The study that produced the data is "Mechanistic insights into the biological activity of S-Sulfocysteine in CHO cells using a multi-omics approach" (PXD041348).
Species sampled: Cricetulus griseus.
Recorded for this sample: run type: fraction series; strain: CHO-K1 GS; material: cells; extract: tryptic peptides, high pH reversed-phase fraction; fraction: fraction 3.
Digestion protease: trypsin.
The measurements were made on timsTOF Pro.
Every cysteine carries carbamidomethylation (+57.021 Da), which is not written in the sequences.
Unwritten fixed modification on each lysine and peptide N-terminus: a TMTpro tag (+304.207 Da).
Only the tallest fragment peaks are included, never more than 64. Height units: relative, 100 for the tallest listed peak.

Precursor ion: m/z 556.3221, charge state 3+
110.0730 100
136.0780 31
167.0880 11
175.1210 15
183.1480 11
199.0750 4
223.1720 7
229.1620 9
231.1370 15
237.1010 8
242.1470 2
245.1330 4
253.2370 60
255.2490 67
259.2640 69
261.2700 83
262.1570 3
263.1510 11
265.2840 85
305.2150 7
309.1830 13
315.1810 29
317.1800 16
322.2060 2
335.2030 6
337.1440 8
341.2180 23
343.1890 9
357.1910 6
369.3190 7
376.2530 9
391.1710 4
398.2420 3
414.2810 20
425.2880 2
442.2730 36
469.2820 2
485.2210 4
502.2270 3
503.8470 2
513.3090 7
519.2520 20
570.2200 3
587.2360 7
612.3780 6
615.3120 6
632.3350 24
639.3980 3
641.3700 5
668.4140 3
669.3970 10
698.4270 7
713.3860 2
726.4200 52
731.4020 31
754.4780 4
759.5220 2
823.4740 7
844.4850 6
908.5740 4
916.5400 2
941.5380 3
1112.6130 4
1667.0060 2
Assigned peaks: y1 +R at 175.1210, y5 at 519.2520, y6 +L at 632.3350, y7 +V at 731.4020, y8 +I at 844.4850, y9 +P at 941.5380, y12 +GGG at 1112.6130, b1 +H at 442.2730, b3 +LG at 612.3780, b4 +G at 669.3970, b4(2+) at 335.2030, b5 +G at 726.4200, b6 +P at 823.4740, y5-NH3 at 502.2270, y6-NH3 at 615.3120, y7-H2O at 713.3860, a1 at 414.2810, a5 at 698.4270, int. VLGA at 341.2180, H immonium at 110.0730, intact tag at 305.2150
Assignment: HLGGGPIVLGAESR
Certainty: 99%
Close rivals: n/a
Mods: only the fixed ones
Molecular formula: C67[13C]7H124N20[15N]2O21
Theoretical neutral mass: 1665.9487 Da
Error: -2.5 ppm
Explained intensity: 38%
Specificity: one end was not made by the enzyme